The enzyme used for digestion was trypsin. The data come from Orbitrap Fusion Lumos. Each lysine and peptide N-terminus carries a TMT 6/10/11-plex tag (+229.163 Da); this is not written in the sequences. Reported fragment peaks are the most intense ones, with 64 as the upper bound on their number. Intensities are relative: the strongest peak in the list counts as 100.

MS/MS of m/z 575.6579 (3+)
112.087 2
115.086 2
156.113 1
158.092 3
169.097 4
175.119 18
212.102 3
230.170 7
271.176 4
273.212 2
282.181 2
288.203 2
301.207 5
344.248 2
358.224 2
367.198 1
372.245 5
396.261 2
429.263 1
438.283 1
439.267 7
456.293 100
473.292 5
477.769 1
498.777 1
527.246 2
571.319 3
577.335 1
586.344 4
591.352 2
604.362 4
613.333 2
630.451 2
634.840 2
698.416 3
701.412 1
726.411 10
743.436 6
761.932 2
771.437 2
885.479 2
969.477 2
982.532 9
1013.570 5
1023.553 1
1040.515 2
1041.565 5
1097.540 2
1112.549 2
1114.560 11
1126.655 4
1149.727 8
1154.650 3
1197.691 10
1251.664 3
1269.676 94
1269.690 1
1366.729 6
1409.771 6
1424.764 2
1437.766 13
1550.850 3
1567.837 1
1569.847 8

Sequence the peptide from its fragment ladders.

Converting the precursor at m/z 575.6579 (3+) to neutral mass gives 1723.952 Da.

y series, C-terminal residue first, counted from water plus a proton (19.018):
y1 175.119: +156.101 = R
y2 288.203: +113.084 = L/I
y4 456.293: +168.090 = a gap, perhaps A + P
y5 571.319: +115.026 = D
y7 771.437: +200.118 = a gap, perhaps L/I + S, or T + V
y8 885.479: +114.042 = N
y9 982.532: +97.053 = P
y? 1424.764: +442.232 = residues left unassigned
MH+ - last y ion: 300.20 = A with the terminal +229.16

b ions: N-terminus first, starting mass one proton (1.007):
b1 301.207: +300.200 = A with the terminal +229.16
b2 372.245: +71.038 = A
b3 473.292: +101.047 = T
b5 743.436: +270.144 = a gap, perhaps N + R
b? 1041.565: +298.129 = residues left unassigned
b? 1154.650: +113.085 = L/I
b? 1269.676: +115.026 = D
b? 1366.729: +97.053 = P
b? 1437.766: +71.037 = A
b? 1550.850: +113.084 = L/I
From: last b ion; to: whole peptide (MH+ - H2O); difference: 156.10 = R

The complement of y 771.437 lies 87.04 from b 1041.565: S

Together the steps give AAT[270.144]PNSLDPALR, with each open stretch written as its mass. Leu and Ile weigh the same, so both are written L.

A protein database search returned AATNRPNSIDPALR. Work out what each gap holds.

The gap of 270.144 is NR, calculated 270.144.
Its calculated mass is 1723.953 Da, and the precursor gives 1723.952.

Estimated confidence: very strong
Labelled peaks:
  112.087 Imm-R-NH3
  158.092 y1-NH3
  169.097 PA internal
  175.119 y1
  212.102 PN internal
  230.170 tag ion
  271.176 y2-NH3
  273.212 a1
  282.181 PAL internal
  288.203 y2
  301.207 b1
  344.248 a2
  372.245 b2
  438.283 y4-H2O
  439.267 y4-NH3
  456.293 y4
  473.292 b3
  477.769 b7 2+
  527.246 PNSID internal
  571.319 y5
  726.411 b5-NH3
  743.436 b5
  771.437 y7
  885.479 y8
  982.532 y9
  1013.570 a8
  1023.553 b8-H2O
  1041.565 b8
  1126.655 a9
  1154.650 b9
  1251.664 b10-H2O
  1269.676 b10
  1366.729 b11
  1409.771 a12
  1424.764 y13
  1437.766 b12
  1550.850 b13